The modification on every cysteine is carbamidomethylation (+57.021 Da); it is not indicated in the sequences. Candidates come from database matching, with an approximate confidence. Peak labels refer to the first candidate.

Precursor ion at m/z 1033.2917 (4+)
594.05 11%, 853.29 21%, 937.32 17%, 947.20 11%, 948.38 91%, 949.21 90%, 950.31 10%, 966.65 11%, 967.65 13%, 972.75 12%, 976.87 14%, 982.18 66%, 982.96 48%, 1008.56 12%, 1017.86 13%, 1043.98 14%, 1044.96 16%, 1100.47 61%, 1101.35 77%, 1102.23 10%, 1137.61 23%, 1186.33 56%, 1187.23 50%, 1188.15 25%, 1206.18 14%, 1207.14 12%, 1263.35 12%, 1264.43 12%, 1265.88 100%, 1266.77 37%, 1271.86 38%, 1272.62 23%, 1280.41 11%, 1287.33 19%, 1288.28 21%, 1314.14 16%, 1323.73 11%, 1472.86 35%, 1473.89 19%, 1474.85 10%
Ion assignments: 594.05 y11++ | 1186.33 y22++ | 1271.86 y37+++ | 937.32 b19++ | 1043.98 b21++ | 1100.47 b22++ | 1472.86 b29++
Sequence: M[+15.9949]GIPVEEVDVPVVGGHAGITILPLFSQATPAANLSEEDLK [0.90]
Modified residues: oxidation on M1
Formula: C184H297N45O60S
Monoisotopic mass: 4129.1293 Da
Precursor mass error: +2.0 ppm
Matched intensity: 20%
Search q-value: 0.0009
Measured neutral mass: 4129.138 Da

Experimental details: For digestion, trypsin was used. Which fragmentation method? CID. The fragment scans are low resolution (about ±0.5 m/z).